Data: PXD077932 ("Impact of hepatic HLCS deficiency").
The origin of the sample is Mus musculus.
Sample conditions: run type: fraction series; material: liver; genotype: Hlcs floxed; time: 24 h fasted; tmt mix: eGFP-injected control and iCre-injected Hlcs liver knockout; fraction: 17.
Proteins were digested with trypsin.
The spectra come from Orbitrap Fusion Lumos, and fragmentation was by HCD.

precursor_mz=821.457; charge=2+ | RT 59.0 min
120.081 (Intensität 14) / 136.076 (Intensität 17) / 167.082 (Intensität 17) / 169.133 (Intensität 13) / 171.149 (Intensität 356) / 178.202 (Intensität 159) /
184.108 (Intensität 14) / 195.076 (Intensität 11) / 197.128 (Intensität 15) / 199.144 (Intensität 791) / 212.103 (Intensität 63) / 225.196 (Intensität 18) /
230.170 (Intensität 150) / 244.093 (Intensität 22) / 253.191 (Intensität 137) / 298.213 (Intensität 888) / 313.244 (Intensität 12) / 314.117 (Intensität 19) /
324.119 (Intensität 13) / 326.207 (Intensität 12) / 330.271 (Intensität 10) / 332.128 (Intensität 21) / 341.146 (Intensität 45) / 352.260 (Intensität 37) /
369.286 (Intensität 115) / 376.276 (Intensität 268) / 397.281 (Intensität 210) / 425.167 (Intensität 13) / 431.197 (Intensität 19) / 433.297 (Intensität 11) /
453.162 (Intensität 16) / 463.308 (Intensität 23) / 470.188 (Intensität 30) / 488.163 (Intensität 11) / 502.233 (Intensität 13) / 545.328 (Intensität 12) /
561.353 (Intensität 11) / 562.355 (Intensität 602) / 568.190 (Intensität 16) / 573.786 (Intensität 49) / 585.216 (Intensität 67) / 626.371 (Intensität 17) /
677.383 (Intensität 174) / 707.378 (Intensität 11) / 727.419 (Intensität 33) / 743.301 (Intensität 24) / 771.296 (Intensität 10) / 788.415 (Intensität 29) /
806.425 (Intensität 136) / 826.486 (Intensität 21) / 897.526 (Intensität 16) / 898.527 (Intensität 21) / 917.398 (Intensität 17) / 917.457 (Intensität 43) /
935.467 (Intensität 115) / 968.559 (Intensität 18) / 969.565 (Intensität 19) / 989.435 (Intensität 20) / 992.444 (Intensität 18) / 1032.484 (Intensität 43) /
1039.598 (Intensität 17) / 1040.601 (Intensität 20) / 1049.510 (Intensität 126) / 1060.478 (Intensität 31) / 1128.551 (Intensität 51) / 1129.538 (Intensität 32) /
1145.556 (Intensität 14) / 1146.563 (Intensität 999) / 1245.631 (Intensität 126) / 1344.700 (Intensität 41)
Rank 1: VVVVVPNEEDWK(tmt)
Estimated confidence: 99%
PTMs: a TMT 6/10/11-plex tag on K12 | Monoisotopic mass: 1640.8977 Da | Backbone bonds with an ion: 10 of 11 | Protein's organism: Mus musculus | Measured neutral mass: 1640.899 Da | Order taken from the database: none
Matched peaks:
m/z 376.276: y1
m/z 562.355: y2
m/z 677.383: y3
m/z 806.425: y4
m/z 935.467: y5
m/z 1049.510: y6
m/z 1146.563: y7
m/z 573.786: y7++
m/z 1245.631: y8
m/z 1344.700: y9
m/z 199.144: b2
m/z 298.213: b3
m/z 397.281: b4
m/z 545.328: y2-NH3
m/z 788.415: y4-H2O
m/z 917.457: y5-H2O
m/z 1032.484: y6-NH3
m/z 1128.551: y7-H2O
m/z 1129.538: y7-NH3
m/z 171.149: a2
m/z 369.286: a4
m/z 169.133: internal VP-CO
m/z 184.108: internal PN-CO
m/z 197.128: internal VP
m/z 212.103: internal PN
m/z 244.093: internal NE
m/z 341.146: internal PNE
m/z 470.188: internal PNEE
m/z 488.163: internal NEED
m/z 585.216: internal PNEED
m/z 771.296: internal PNEEDW
m/z 230.170: tag ion